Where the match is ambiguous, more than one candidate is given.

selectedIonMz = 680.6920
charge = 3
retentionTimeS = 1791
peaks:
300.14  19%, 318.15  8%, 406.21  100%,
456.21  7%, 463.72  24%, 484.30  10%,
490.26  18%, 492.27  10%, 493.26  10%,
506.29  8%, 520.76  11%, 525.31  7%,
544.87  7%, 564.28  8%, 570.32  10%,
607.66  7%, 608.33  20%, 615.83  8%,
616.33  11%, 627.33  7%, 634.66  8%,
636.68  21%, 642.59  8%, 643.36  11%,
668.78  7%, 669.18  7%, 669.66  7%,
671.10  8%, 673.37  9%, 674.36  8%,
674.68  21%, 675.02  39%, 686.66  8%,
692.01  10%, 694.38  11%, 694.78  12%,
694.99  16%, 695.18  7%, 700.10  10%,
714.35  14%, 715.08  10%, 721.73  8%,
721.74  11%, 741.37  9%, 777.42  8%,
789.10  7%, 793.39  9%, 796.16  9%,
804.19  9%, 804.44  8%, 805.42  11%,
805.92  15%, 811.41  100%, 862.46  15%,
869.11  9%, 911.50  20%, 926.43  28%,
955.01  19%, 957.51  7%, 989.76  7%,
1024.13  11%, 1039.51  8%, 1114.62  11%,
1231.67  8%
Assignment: MSVLKNLQSLDPSHRISD [high, 99%]
Formula: C86H146N26O29S | Precursor error: +3.5 ppm | Intensity explained: 55% | Bonds covered: 12 of 17 | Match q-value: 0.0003 | Order taken from the database: L7-S9, R15-D18
Fragment annotation: y4 = 490.26, y5 = 627.33, y6 = 714.35, y7 = 811.41, y7^2 = 406.21, y8 = 926.43, y8^2 = 463.72, y9 = 1039.51, y13^2 = 741.37, y14^2 = 805.42, y16^2 = 911.50, y17^2 = 955.01, b3 = 318.15, b6 = 673.37, b10 = 1114.62, y7-H2O = 793.39, b3-H2O = 300.14, b9-H2O^2 = 492.27, precursor-H2O^3 = 674.68, precursor-NH3^3 = 675.02, y14^2 M+1 = 805.92

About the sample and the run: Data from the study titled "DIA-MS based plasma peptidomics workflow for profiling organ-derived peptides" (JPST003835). Species: Mus musculus. Sample conditions: material: hippocampus; extract: endogenous peptide extract. Protease: none. Analysis was carried out on timsTOF HT.